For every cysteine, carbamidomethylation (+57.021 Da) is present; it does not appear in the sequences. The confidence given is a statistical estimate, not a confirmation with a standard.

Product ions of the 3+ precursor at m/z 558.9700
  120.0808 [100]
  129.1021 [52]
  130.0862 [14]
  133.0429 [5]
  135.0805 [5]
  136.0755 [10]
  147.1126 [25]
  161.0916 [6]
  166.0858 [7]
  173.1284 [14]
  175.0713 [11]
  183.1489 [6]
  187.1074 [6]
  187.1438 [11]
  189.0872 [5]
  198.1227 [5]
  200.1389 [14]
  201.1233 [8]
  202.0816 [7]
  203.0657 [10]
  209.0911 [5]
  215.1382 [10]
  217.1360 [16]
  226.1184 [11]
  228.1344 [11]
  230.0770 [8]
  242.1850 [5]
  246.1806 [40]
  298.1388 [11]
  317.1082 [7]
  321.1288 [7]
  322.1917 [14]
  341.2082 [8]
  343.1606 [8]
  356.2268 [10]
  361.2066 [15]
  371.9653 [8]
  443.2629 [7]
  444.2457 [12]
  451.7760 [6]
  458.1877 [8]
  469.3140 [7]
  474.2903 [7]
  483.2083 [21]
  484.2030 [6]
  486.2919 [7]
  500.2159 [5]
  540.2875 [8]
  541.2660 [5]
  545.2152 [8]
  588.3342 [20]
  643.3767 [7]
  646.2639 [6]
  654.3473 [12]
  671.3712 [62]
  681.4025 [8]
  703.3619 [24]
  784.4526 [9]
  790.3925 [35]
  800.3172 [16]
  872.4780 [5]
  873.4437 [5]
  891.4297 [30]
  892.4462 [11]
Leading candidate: DSLKNILTSN[Deamidated]NIDVK
Assignment confidence: fairly high, 95%
Mods: deamidation on N10; Mass error: +2.7 ppm; Cleavages seen: 11 of 14; Protein match: Apolipoprotein D (APOD, P05090); Organism: Homo sapiens; Observed mass: 1673.888 Da
Assigned peaks: [(129.1021, "y1-H2O"), (130.0862, "y1-NH3"), (147.1126, "y1"), (161.0916, "internal-TS-CO"), (173.1284, "internal-SL-CO"), (175.0713, "a2"), (187.1438, "internal-LT-CO"), (189.0872, "internal-TS"), (200.1389, "internal-NI-CO"), (201.1233, "internal-SL"), (202.0816, "internal-N[Deamidated]N-CO"), (203.0657, "b2"), (215.1382, "internal-LT"), (228.1344, "internal-NI"), (230.0770, "internal-N[Deamidated]N"), (242.1850, "internal-LK"), (246.1806, "y2"), (298.1388, "b3-H2O"), (317.1082, "internal-SN[Deamidated]N"), (343.1606, "internal-N[Deamidated]NI"), (356.2268, "internal-LKN"), (361.2066, "y3"), (443.2629, "internal-SLKN"), (444.2457, "b4"), (458.1877, "internal-N[Deamidated]NID"), (469.3140, "internal-LKNI"), (474.2903, "y4"), (541.2660, "b5-NH3"), (588.3342, "y5"), (643.3767, "a6"), (654.3473, "b6-NH3"), (671.3712, "b6"), (703.3619, "y6"), (784.4526, "b7"), (790.3925, "y7"), (891.4297, "y8")]

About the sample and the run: The sample under study is from Homo sapiens. Sample details: material: urine; clinical group: healthy; extract: protein fraction (ultrafiltration retentate, digested); fraction: fraction 3-5; method: LC-MS/MS, Q Exactive. The data were collected using HCD fragmentation.